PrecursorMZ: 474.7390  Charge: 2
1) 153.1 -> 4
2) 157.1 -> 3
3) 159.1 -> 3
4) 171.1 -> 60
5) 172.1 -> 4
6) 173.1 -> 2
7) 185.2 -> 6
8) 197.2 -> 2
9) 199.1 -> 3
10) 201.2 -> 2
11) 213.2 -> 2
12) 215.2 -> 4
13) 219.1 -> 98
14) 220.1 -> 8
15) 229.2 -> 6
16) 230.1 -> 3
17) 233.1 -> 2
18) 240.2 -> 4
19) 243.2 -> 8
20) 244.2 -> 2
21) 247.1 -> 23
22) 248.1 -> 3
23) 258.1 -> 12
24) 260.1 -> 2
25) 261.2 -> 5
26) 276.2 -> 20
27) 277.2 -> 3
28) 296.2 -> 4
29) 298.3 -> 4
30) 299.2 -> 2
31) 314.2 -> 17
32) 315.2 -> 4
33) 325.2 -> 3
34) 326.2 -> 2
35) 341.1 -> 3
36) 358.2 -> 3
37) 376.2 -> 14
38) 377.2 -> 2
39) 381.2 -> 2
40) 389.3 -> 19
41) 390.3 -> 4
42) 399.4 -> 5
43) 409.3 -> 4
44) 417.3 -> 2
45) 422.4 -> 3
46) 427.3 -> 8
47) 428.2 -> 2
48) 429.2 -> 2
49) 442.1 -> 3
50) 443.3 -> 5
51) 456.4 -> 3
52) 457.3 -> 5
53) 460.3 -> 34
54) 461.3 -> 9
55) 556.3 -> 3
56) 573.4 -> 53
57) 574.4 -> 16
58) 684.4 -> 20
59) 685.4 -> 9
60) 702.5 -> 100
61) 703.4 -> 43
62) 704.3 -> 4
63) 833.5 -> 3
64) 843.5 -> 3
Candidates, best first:
1. DMELALEK (prob. 0.99)
Modified residues: none
Elemental formula: C40H69N9O15S
Intensity explained: 67%
Neutral mass: 947.463 Da
Order not shown by the fragments: E7-K8
Annotated peaks: {"a2": 219.1, "b2-H2O": 229.2, "b2": 247.1, "y2-H2O": 258.1, "y2": 276.2, "b3-H2O": 358.2, "b3": 376.2, "b3 13C": 377.2, "y3": 389.3, "y3 13C": 390.3, "y4": 460.3, "y4 13C": 461.3, "y5": 573.4, "y5 13C": 574.4, "y6-H2O": 684.4, "y6": 702.5, "y6 13C": 703.4, "y7": 833.5}

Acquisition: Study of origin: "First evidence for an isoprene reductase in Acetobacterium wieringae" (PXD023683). Recorded for this sample: organism: enrichment culture (Acetobacterium wieringae and Comamonas sp.); material: cells; medium: H2/bicarbonate minimal medium; treatment: isoprene; time: 10 days. The enzyme used for digestion was trypsin. Recorded with HCD fragmentation (instrument: Orbitrap Fusion Lumos). Fragment m/z values are accurate only to about 0.5.